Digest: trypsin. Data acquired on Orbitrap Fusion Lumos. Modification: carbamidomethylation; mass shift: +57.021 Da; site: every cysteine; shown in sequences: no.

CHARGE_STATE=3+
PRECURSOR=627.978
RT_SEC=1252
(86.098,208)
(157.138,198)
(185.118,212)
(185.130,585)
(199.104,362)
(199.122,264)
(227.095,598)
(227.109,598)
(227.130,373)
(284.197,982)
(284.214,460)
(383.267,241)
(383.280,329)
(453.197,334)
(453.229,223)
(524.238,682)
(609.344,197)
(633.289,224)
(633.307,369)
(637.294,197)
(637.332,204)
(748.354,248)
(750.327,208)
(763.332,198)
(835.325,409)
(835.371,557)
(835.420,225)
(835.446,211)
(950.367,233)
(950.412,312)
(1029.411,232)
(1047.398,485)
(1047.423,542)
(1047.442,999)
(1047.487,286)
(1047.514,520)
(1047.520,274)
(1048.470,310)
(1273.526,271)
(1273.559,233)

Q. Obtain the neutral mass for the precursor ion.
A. It is 1880.912 Da, since (m/z − 1.00728) × 3 gives that value.

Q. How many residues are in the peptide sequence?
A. 17 amino acid residues.

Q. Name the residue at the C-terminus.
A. It is arginine (R).

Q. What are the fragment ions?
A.
m/z 633.289: y5
m/z 835.371: y7 +SD
m/z 950.367: y8 +D
m/z 1047.442: y9 +P
m/z 524.238: y9++
m/z 1273.526: y11 +PE
m/z 750.327: y13++ +PE
m/z 185.130: b2 +AL
m/z 284.197: b3 +V
m/z 383.267: b4 +V
m/z 609.344: b6 +PE
m/z 835.446: b8 +PE
m/z 1047.520: b10 +PD
m/z 1029.411: y9-H2O
m/z 157.138: a2
m/z 453.197: PEPE internal
m/z 86.098: imm(L/I)

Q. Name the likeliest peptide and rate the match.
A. ALVVPEPEPDSDSNQER (99%)

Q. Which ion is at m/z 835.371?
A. At m/z 835.371 the ion is y7, which denotes the last 7 residues (SDSNQER), charge 1+.